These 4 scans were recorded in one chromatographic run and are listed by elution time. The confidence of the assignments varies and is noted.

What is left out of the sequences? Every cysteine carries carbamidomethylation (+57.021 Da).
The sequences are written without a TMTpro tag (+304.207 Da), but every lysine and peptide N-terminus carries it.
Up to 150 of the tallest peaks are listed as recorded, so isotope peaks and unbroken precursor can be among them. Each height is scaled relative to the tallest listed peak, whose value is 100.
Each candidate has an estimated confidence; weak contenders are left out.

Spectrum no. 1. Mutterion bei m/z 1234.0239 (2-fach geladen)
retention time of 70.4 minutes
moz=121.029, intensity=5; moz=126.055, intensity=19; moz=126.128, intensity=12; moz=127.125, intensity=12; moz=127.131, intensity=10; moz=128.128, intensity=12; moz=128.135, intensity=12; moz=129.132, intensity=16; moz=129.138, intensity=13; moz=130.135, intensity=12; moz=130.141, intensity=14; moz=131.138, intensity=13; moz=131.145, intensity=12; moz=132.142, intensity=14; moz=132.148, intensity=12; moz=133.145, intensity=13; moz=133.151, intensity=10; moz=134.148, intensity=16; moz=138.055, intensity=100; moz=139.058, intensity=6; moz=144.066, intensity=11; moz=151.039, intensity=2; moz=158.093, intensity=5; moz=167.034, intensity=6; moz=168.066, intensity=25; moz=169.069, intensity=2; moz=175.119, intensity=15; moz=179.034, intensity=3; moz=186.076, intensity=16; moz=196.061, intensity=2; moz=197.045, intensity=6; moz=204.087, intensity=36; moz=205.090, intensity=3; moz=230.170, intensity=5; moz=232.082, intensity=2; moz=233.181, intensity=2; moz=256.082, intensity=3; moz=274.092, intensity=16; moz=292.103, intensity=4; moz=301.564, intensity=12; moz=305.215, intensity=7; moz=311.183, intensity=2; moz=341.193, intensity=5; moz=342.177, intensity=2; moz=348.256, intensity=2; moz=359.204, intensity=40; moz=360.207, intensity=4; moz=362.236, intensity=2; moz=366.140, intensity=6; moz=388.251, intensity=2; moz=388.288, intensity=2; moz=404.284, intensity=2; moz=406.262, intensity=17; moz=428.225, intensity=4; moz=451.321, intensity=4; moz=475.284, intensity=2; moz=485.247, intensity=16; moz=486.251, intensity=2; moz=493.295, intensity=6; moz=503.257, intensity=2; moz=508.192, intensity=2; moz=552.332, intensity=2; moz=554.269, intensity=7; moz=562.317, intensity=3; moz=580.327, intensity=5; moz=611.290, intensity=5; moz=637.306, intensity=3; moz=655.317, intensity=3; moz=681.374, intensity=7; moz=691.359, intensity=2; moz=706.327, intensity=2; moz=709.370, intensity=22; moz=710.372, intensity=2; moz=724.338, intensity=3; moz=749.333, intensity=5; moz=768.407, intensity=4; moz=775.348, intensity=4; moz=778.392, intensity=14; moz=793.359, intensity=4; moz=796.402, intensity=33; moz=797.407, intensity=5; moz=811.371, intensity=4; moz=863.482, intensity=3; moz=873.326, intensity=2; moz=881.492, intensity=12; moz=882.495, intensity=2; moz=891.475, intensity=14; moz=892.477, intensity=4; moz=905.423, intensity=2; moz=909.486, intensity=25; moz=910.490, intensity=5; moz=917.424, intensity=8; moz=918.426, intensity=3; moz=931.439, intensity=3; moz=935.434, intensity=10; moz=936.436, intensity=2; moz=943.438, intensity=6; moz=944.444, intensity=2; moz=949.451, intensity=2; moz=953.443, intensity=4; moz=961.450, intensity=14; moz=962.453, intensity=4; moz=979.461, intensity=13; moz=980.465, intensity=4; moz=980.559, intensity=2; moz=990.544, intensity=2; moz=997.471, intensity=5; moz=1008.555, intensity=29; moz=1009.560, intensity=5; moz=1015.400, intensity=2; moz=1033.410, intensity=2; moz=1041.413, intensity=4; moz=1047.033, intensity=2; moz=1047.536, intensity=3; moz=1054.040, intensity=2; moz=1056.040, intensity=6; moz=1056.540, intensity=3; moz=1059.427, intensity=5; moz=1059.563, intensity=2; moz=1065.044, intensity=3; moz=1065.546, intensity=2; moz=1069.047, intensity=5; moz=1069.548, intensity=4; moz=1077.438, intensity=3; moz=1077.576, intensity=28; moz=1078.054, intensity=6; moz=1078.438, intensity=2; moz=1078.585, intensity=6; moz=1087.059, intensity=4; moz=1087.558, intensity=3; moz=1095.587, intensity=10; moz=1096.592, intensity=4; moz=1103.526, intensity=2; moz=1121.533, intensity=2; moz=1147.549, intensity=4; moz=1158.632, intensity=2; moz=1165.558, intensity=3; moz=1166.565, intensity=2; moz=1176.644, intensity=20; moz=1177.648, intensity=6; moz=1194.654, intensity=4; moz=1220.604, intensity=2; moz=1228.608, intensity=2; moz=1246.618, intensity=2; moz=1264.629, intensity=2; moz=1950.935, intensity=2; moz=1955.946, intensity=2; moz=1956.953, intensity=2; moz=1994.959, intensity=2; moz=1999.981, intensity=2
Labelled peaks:
* 126.128 = reporter
* 127.125 = reporter
* 127.131 = reporter
* 128.128 = reporter
* 128.135 = reporter
* 129.132 = reporter
* 129.138 = reporter
* 130.135 = reporter
* 130.141 = reporter
* 131.138 = reporter
* 131.145 = reporter
* 132.142 = reporter
* 132.148 = reporter
* 133.145 = reporter
* 133.151 = reporter
* 134.148 = reporter
* 158.093 = y1-NH3
* 175.119 = y1
* 305.215 = tag ion
* 341.193 = y3-H2O
* 342.177 = y3-NH3
* 359.204 = y3
* 360.207 = y3 13C
* 406.262 = b1
* 428.225 = y4-H3PO4
* 475.284 = b2-H2O
* 485.247 = y5-H3PO4
* 486.251 = y5-H3PO4 13C
* 493.295 = b2
* 508.192 = y4-H2O
* 552.332 = a3
* 562.317 = b3-H2O
* 580.327 = b3
* 681.374 = a4
* 691.359 = b4-H2O
* 709.370 = b4
* 710.372 = b4 13C
* 768.407 = a5
* 778.392 = b5-H2O
* 796.402 = b5
* 797.407 = b5 13C
* 881.492 = a6
* 882.495 = a6 13C
* 891.475 = b6-H2O
* 892.477 = b6-H2O 13C
* 909.486 = b6
* 910.490 = b6 13C
* 980.559 = a7
* 990.544 = b7-H2O
* 1008.555 = b7
* 1009.560 = b7 13C
* 1077.576 = b8-H2O
* 1078.585 = b8-H2O 13C
* 1095.587 = b8
* 1096.592 = b8 13C
* 1176.644 = b9-H2O
* 1177.648 = b9-H2O 13C
* 1194.654 = b9
Best candidate: TSSESIVSVPAS(ph)S(ph)TSGS(ph)PSR - 50% / TSSESIVSVPASS(ph)T(ph)SGS(ph)PSR - 25% / TSSESIVSVPAS(ph)ST(ph)SGS(ph)PSR - 25%
The peaks do not settle the modification site.
From protein: Actin-binding LIM protein 2 (Ablim2, Q8BL65)

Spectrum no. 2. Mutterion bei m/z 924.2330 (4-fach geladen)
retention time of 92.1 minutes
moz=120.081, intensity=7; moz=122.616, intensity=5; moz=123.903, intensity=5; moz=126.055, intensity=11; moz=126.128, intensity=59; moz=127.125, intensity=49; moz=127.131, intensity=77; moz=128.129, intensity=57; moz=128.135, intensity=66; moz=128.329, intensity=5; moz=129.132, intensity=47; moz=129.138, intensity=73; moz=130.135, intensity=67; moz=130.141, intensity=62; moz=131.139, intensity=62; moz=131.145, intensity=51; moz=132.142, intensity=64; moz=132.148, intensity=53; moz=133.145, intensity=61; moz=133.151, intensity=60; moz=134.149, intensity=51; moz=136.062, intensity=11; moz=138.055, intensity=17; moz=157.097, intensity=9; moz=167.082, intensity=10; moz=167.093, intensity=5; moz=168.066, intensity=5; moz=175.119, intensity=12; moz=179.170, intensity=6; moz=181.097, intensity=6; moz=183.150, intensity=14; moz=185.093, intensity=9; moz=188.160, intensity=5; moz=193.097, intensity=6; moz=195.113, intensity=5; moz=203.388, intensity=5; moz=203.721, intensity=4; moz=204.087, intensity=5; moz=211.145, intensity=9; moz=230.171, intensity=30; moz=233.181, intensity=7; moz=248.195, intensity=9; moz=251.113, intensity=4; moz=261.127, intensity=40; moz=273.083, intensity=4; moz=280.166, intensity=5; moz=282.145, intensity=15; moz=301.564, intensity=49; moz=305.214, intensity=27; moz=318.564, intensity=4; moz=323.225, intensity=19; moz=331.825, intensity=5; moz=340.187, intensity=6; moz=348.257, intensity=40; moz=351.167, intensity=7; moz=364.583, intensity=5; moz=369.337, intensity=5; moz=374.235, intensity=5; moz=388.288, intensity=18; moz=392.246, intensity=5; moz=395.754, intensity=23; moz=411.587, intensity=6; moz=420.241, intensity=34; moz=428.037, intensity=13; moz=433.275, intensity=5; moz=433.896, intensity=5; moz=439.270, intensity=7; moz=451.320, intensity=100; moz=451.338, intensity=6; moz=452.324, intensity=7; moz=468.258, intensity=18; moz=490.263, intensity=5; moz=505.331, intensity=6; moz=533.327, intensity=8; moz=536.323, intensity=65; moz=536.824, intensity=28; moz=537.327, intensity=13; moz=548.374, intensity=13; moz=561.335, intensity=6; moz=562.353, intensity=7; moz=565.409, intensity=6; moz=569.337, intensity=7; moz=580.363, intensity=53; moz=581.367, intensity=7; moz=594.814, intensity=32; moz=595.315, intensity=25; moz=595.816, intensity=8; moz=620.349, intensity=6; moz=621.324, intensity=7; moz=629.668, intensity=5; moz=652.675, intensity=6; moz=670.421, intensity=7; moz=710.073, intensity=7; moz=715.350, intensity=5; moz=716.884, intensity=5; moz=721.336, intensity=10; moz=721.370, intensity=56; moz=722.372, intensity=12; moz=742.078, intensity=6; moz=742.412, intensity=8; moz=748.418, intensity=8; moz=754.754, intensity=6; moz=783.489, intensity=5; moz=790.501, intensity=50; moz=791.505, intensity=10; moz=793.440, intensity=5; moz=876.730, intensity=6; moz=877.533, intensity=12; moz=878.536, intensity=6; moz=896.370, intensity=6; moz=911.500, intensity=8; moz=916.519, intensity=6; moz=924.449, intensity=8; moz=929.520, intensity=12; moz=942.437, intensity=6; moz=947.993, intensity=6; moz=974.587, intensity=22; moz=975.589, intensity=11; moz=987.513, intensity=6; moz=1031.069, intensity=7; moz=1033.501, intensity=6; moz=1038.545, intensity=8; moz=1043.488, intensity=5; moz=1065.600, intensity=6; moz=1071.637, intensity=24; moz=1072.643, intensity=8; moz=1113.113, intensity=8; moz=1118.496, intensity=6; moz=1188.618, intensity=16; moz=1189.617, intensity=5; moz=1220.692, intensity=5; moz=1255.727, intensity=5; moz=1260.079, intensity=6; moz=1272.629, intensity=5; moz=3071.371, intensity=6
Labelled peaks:
* 126.128 = reporter
* 127.125 = reporter
* 127.131 = reporter
* 128.129 = reporter
* 128.135 = reporter
* 129.132 = reporter
* 129.138 = reporter
* 130.135 = reporter
* 130.141 = reporter
* 131.139 = reporter
* 131.145 = reporter
* 132.142 = reporter
* 132.148 = reporter
* 133.145 = reporter
* 133.151 = reporter
* 134.149 = reporter
* 157.097 = int(SP-CO)
* 167.082 = int(SP-H2O)
* 183.150 = int(PI-CO)
* 185.093 = int(SP)
* 195.113 = int(PP)
* 211.145 = int(PI)
* 282.145 = int(PSP)
* 305.214 = tag ion
* 340.187 = int(PIE)
* 392.246 = a1
* 395.754 = y4^2
* 420.241 = b1
* 439.270 = y5^2
* 451.320 = y1
* 452.324 = y1 13C
* 536.323 = y7^2
* 536.824 = y7^2 13C
* 537.327 = y7^2 13C2
* 562.353 = y2-H2O
* 580.363 = y2
* 581.367 = y2 13C
* 594.814 = b8-H3PO4^2
* 595.315 = b8-H3PO4^2 13C
* 595.816 = b8-H3PO4^2 13C2
* 621.324 = int(PPSPIE)
* 629.668 = b11^3
* 721.370 = b4
* 722.372 = b4 13C
* 790.501 = y4
* 791.505 = y4 13C
* 877.533 = y5
* 878.536 = y5 13C
* 974.587 = y6
* 975.589 = y6 13C
* 987.513 = b12^2
* 1071.637 = y7
* 1072.643 = y7 13C
* 1188.618 = b8-H3PO4
* 1189.617 = b8-H3PO4 13C
* 1255.727 = y9
Best candidate: DVSDERLS(ph)PAKSPSLS(ph)PSPPSPIEK selected as M+1 - 65% / DVSDERLS(ph)PAKSPS(ph)LSPSPPSPIEK selected as M+1 - 20% / DVSDERLS(ph)PAKS(ph)PSLSPSPPSPIEK selected as M+1 - 10%
The peaks do not settle the modification site.
From protein: Microtubule-associated protein 1B (Map1b, P14873)

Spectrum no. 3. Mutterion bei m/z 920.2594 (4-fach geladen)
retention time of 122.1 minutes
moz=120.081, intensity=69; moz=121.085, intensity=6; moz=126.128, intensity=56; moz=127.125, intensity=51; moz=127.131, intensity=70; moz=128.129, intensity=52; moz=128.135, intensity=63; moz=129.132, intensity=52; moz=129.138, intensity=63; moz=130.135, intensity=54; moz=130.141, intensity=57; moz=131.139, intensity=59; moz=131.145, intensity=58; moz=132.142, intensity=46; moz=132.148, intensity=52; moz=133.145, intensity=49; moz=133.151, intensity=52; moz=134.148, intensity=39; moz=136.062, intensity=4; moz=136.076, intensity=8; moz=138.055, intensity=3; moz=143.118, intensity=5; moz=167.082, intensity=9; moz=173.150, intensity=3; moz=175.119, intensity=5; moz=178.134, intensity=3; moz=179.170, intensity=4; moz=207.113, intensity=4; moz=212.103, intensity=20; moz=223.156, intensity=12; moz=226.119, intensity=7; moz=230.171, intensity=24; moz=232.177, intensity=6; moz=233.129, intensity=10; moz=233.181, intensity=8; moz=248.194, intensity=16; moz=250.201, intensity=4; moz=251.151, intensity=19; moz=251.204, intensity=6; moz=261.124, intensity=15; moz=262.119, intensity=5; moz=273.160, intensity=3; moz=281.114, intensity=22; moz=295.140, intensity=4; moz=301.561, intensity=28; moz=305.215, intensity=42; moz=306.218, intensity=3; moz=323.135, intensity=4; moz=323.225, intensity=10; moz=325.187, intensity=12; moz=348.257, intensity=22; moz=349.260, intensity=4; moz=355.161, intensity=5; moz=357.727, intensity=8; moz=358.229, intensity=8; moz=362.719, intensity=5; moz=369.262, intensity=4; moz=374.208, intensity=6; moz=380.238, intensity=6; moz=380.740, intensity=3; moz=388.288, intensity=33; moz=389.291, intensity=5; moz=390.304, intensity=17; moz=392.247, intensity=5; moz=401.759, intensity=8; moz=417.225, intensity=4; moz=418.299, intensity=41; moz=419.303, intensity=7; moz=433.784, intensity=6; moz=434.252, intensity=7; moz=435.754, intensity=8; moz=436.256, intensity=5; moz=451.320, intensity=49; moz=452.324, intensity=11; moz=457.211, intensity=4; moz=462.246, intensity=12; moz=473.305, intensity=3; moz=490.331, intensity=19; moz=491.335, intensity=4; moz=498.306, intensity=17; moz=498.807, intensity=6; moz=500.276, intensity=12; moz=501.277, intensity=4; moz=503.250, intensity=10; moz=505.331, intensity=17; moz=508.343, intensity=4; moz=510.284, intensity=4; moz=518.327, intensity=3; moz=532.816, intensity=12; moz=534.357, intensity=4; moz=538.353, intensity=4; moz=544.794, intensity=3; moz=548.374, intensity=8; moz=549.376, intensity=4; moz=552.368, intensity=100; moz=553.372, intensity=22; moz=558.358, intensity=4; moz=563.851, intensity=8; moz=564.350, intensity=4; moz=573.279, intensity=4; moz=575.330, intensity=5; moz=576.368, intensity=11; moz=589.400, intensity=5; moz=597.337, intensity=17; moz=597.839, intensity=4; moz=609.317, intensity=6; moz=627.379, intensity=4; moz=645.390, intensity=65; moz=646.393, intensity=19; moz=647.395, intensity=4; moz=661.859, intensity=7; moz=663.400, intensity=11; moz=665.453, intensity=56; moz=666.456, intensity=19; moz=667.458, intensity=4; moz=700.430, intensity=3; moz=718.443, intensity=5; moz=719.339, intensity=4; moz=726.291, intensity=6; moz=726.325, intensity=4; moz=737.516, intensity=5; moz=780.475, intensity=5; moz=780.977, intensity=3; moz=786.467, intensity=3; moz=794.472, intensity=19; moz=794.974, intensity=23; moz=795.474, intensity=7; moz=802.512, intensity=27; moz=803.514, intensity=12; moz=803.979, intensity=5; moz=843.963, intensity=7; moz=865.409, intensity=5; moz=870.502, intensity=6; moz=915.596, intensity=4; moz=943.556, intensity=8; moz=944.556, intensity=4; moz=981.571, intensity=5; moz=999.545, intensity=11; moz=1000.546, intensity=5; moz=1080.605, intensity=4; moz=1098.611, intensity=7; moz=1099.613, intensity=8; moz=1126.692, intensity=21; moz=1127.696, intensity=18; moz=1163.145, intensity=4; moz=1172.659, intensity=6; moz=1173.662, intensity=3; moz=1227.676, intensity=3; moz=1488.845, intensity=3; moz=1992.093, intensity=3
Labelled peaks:
* 120.081 = immonium F
* 121.085 = immonium F 13C
* 126.128 = reporter
* 127.125 = reporter
* 127.131 = reporter
* 128.129 = reporter
* 128.135 = reporter
* 129.132 = reporter
* 129.138 = reporter
* 130.135 = reporter
* 130.141 = reporter
* 131.139 = reporter
* 131.145 = reporter
* 132.142 = reporter
* 132.148 = reporter
* 133.145 = reporter
* 133.151 = reporter
* 134.148 = reporter
* 136.076 = immonium Y
* 212.103 = int(PN)
* 223.156 = int(LH-CO)
* 226.119 = int(PQ)
* 233.129 = int(PY-CO)
* 251.151 = int(LH)
* 261.124 = int(PY)
* 305.215 = tag ion
* 306.218 = tag ion 13C
* 325.187 = int(PNL)
* 355.161 = int(PQE)
* 374.208 = int(PYL)
* 390.304 = a1
* 401.759 = y4^2
* 418.299 = b1
* 419.303 = b1 13C
* 451.320 = y1
* 452.324 = y1 13C
* 462.246 = int(PNLH)
* 490.331 = int(GK)
* 491.335 = int(GK) 13C
* 503.250 = int(PYLE)
* 505.331 = b2
* 534.357 = y2-H2O
* 548.374 = a3
* 549.376 = a3 13C
* 552.368 = y2
* 553.372 = y2 13C
* 558.358 = b3-H2O
* 563.851 = y7^2
* 564.350 = y7^2 13C
* 575.330 = int(PNLHI)
* 576.368 = b3
* 589.400 = int(VGK)
* 645.390 = b4-H3PO4
* 646.393 = b4-H3PO4 13C
* 647.395 = b4-H3PO4 13C2
* 665.453 = y3
* 666.456 = y3 13C
* 667.458 = y3 13C2
* 718.443 = int(EVGK)
* 794.472 = b10-H3PO4^2
* 794.974 = b10-H3PO4^2 13C
* 795.474 = b10-H3PO4^2 13C2
* 802.512 = y4
* 803.514 = y4 13C
* 870.502 = b6-H3PO4
* 915.596 = y5
* 943.556 = int(PQEVGK)
* 944.556 = int(PQEVGK) 13C
* 999.545 = b7-H3PO4
* 1000.546 = b7-H3PO4 13C
* 1098.611 = b8-H3PO4
* 1099.613 = b8-H3PO4 13C
* 1126.692 = y7
* 1127.696 = y7 13C
* 1488.845 = y10
Best candidate: LSAS(ph)PQEVGKPYLESFQPNLHITK selected as M+2 - 98%
Cleavages seen: 10 of 23 | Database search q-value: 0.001 | From protein: Reticulon-4 (Rtn4, Q99P72)

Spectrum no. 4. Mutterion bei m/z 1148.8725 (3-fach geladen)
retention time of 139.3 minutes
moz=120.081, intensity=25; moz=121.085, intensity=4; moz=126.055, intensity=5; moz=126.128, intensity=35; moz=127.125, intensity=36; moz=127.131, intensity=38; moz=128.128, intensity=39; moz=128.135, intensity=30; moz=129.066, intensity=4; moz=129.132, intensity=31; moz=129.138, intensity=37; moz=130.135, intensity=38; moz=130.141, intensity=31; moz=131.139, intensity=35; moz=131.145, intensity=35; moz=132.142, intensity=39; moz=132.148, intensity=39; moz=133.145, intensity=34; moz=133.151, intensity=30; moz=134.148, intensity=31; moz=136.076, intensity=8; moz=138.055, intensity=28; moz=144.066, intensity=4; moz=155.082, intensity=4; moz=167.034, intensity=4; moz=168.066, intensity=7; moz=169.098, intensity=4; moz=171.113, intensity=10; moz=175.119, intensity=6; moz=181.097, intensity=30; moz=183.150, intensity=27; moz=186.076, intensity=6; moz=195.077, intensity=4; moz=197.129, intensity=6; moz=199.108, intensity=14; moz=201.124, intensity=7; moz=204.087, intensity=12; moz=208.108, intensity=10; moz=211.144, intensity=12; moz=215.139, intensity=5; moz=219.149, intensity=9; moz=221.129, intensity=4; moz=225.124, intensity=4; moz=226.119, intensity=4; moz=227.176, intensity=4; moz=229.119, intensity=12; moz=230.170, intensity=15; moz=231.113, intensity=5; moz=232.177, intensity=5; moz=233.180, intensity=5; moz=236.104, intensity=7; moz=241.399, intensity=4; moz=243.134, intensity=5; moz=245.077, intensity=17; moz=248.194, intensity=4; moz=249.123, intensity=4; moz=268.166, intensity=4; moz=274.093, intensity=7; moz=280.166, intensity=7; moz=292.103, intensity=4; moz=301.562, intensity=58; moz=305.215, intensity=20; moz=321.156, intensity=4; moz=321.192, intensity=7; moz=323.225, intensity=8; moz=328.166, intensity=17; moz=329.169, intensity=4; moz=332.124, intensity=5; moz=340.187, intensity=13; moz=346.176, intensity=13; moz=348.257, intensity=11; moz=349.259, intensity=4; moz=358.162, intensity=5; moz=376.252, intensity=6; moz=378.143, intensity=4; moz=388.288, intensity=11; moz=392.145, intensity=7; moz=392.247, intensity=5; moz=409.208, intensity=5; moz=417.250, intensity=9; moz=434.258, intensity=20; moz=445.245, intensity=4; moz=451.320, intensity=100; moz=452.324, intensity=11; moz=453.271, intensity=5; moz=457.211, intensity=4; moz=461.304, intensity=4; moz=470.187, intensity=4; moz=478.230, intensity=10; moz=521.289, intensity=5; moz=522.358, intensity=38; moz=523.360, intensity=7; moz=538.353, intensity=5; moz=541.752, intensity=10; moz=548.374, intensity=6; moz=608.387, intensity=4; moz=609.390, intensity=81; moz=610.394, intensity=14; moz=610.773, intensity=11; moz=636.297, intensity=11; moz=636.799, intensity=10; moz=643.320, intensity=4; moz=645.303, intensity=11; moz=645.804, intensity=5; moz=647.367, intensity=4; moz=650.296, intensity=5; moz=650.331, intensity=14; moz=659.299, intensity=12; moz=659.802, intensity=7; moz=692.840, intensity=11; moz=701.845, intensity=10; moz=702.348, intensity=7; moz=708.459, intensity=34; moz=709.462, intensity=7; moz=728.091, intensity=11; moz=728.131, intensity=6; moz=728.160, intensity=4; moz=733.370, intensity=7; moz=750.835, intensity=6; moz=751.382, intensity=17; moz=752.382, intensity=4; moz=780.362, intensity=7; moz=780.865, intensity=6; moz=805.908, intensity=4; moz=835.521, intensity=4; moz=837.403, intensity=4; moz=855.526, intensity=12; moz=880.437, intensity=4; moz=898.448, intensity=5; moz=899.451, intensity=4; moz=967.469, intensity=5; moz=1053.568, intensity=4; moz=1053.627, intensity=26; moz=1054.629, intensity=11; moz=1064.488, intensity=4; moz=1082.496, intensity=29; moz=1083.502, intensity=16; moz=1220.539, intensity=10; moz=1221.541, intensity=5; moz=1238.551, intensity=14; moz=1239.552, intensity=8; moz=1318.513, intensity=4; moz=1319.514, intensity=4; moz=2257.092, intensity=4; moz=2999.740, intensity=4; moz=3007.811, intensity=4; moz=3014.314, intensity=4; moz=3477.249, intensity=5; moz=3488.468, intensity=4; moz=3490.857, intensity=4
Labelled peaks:
* 120.081 = immonium F
* 121.085 = immonium F 13C
* 126.128 = reporter
* 127.125 = reporter
* 127.131 = reporter
* 128.128 = reporter
* 128.135 = reporter
* 129.132 = reporter
* 129.138 = reporter
* 130.135 = reporter
* 130.141 = reporter
* 131.139 = reporter
* 131.145 = reporter
* 132.142 = reporter
* 132.148 = reporter
* 133.145 = reporter
* 133.151 = reporter
* 134.148 = reporter
* 305.215 = tag ion
* 328.166 = int(FPT-H2O)
* 329.169 = int(FPT-H2O) 13C
* 340.187 = int(PIE)
* 346.176 = int(FPT)
* 358.162 = int(IDE)
* 378.143 = int(S(ph)PI)
* 392.145 = int(DEF)
* 434.258 = b1
* 445.245 = int(PTFV)
* 451.320 = y1
* 452.324 = y1 13C
* 453.271 = int(PIEI)
* 521.289 = b2
* 522.358 = y2
* 523.360 = y2 13C
* 609.390 = y3
* 610.394 = y3 13C
* 650.331 = b3
* 708.459 = y4
* 709.462 = y4 13C
* 733.370 = b4-H2O
* 751.382 = b4
* 752.382 = b4 13C
* 855.526 = y5
* 880.437 = b5-H2O
* 898.448 = b5
* 899.451 = b5 13C
* 967.469 = b6-H3PO4
* 1053.627 = y7
* 1054.629 = y7 13C
* 1082.496 = b7-H3PO4
* 1083.502 = b7-H3PO4 13C
Best candidate: ESETFS(ph)DSS(ph)PIEIIDEFPTFVSAK selected as M+1 - 85% / ESETFS(ph)DS(ph)SPIEIIDEFPTFVSAK selected as M+1 - 10%
The peaks do not settle the modification site.
Cleavages seen: 11 of 23 | From protein: Reticulon-4 (Rtn4, Q99P72)

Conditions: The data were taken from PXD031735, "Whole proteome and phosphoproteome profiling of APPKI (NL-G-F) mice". In terms of species, the sample is from Mus musculus. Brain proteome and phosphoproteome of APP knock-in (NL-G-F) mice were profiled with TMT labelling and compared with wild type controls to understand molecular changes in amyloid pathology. Sample conditions: material: brain. The proteins had been digested by trypsin. MS2 spectra: HCD, acquired on Q Exactive HF.